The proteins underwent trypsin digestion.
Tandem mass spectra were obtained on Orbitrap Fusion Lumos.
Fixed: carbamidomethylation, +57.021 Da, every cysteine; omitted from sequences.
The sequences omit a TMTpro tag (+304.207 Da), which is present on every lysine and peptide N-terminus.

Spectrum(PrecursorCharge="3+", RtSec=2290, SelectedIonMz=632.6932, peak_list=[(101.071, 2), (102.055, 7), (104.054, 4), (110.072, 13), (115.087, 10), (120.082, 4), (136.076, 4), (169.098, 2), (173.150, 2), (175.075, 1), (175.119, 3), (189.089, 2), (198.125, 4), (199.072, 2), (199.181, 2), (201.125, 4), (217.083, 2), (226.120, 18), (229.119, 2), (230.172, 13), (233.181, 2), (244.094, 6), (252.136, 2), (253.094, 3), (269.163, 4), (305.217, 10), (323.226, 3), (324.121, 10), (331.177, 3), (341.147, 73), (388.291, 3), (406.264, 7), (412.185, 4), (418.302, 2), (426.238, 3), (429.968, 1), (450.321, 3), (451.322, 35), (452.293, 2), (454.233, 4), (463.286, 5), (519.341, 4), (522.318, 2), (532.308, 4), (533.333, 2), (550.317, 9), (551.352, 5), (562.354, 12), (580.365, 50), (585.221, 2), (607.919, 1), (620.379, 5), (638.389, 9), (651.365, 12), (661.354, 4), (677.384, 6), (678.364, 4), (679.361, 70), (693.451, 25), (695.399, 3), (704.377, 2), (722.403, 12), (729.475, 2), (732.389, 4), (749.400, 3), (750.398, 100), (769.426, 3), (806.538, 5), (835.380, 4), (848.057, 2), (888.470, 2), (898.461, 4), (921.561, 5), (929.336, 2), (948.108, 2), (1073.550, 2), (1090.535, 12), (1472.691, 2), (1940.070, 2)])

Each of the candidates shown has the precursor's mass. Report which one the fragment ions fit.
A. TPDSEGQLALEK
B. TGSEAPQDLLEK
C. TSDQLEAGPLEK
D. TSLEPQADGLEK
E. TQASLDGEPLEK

B. The number of matched b and y ions is 4 for A, 11 for B, 4 for C, 4 for D and 4 for E.

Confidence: high
Annotation: 750.398: b5, 341.147: PQD internal, 679.361: b4, 580.365: y2, 451.322: y1, 693.451: y3, 226.120: PQ internal, 651.365: a4, 722.403: a5, 1090.535: b8, 562.354: y2-H2O, 305.217: whole tag, 550.317: b3, 102.055: imm(E), 406.264: b1, 244.094: QD internal, 921.561: y5, 806.538: y4, 463.286: b2, 732.389: b5-H2O, 454.233: PQDL internal, 661.354: b4-H2O, 412.185: APQD internal, 198.125: PQ-CO internal, 201.125: DL-CO internal, 532.308: b3-H2O, 229.119: DL internal, 217.083: SE internal, 101.071: imm(Q), 169.098: AP internal, 199.072: SE-H2O internal, 522.318: a3, 189.089: SE-CO internal